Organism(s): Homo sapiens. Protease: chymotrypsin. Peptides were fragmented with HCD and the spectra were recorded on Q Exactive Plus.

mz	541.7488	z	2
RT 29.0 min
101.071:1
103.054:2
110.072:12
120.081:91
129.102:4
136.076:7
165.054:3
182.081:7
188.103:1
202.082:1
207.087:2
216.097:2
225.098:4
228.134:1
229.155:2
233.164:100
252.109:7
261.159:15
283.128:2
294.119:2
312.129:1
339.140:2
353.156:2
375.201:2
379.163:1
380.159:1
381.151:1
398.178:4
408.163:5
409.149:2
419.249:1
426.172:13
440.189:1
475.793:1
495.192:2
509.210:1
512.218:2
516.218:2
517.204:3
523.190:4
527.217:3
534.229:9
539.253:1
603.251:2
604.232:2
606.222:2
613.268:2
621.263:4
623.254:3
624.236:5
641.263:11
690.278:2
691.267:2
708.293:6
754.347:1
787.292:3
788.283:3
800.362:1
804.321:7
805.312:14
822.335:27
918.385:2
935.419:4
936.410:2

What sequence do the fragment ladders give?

The precursor appears at m/z 541.7488 with charge 2+; its neutral mass is 1081.483 Da.

y ladder, starting at 19.018 for water plus a proton, read from the C-terminus:
y1 182.081: +163.063 = Y
y2 283.128: +101.047 = T
y4 534.229: +251.101 = a mass that would fit H + N
y5 621.263: +87.034 = S
y6 708.293: +87.030 = S
y7 822.335: +114.042 = N
y8 935.419: +113.084 = L/I
What is left from the last y ion to MH+: 147.07 = F

b series read N-terminus first; origin at a proton (1.007):
b2 261.159: +260.152 = a mass that would fit F + L/I
b3 375.201: +114.042 = N
b 800.362: +425.161 = a gap, left open
MH+ less water exceeds the last b ion by 264.12, corresponding to a mass that would fit T + Y

That gives FLNSS[251.101 Da]TY; these steps do not settle the rest. L is written for L/I.

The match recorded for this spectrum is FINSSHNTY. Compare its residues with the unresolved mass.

HN accounts for the 251.101 gap (calc. 251.102).
Calculated mass 1081.483 Da; observed 1081.483 Da.

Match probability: 0.99
Fragment assignments: imm. H = 110.072, imm. F = 120.081, imm. Y = 136.076, y_1 = 182.081, internal NT-CO = 188.103, internal NS = 202.082, internal SH-H2O = 207.087, internal NT = 216.097, internal SH = 225.098, internal IN = 228.134, a_2 = 233.164, internal HN = 252.109, b_2 = 261.159, y_2 = 283.128, internal SSH-H2O = 294.119, internal SSH = 312.129, internal SHN = 339.140, internal HNT = 353.156, b_3 = 375.201, y_3-H2O = 379.163, internal NSSH = 426.172, internal SHNT = 440.189, y_4-H2O = 516.218, y_4-NH3 = 517.204, y_4 = 534.229, y_5-H2O = 603.251, y_5-NH3 = 604.232, y_5 = 621.263, y_6-H2O = 690.278, y_6-NH3 = 691.267, y_6 = 708.293, b_7 = 800.362, y_7-H2O = 804.321, y_7-NH3 = 805.312, y_7 = 822.335, y_8-NH3 = 918.385, y_8 = 935.419